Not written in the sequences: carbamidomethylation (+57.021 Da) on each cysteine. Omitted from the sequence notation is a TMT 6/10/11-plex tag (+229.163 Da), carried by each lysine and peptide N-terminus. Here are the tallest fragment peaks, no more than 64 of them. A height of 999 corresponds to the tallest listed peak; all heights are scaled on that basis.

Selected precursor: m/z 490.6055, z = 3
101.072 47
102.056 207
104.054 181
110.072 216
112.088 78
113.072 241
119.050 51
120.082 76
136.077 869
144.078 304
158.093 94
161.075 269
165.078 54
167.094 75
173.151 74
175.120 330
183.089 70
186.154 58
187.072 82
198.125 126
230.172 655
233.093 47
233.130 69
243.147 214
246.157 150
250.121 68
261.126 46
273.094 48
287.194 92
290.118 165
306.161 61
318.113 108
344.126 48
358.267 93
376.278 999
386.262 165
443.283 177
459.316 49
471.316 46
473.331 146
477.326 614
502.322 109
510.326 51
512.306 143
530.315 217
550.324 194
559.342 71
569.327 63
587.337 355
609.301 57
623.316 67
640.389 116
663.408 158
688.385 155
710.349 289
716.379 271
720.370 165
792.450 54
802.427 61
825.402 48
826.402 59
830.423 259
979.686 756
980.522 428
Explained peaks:
376.278 y1+ +K
477.326 y2+ +T
640.389 y3+ +Y
287.194 b1+ +G
386.262 b2+ +V
443.283 b3+ +G
530.315 b4+ +S
587.337 b5+ +G
716.379 b6+ +E
830.423 b7+ +N
459.316 y2-H2O+
512.306 b4-H2O+
569.327 b5-H2O+
358.267 a2+
502.322 a4+
559.342 a5+
688.385 a6+
802.427 a7+
102.056 immonium E
136.077 immonium Y
230.172 tag ion
Peptide: GVGSGENYTK (0.99)
Modifications: only the fixed ones
Formula: C58[13C]8H106N14[15N]2O21
Error: +1.3 ppm
Explained intensity: 49%
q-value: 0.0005
Source protein: Electron transfer flavoprotein subunit alpha (fixB, Q0KDF9)
Stretches of unproven order: none

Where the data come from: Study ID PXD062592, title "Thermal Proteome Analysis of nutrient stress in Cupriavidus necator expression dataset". Species of origin: Cupriavidus necator H16. Experimental condition: strain: H16; material: cells. Enzyme: trypsin. Spectrometer: Q Exactive. The software merged each recognised isotope cluster into one peak at charge 1.